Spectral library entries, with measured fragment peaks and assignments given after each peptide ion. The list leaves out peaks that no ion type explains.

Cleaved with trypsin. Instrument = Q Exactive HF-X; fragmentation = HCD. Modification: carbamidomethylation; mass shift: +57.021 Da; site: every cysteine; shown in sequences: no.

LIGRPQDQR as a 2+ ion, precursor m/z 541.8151
112.0891[0.02] imm(R-NH3);
175.1215[0.06] y1;
199.1836[0.10] a2;
227.1787[0.03] b2;
285.1714[0.03] y2-H2O;
286.1548[0.05] y2-NH3;
303.1821[1.00] y2;
341.1517[0.01] int(PQD);
440.3054[0.06] b4;
533.3030[0.04] precursor-NH3(2+);
643.3258[0.08] y5;
763.4216[0.01] b7-NH3;
780.4480[0.73] b7;
839.4235[0.08] y7-NH3;
908.5104[0.02] b8;
952.5017[0.01] y8-NH3
Confidence: confident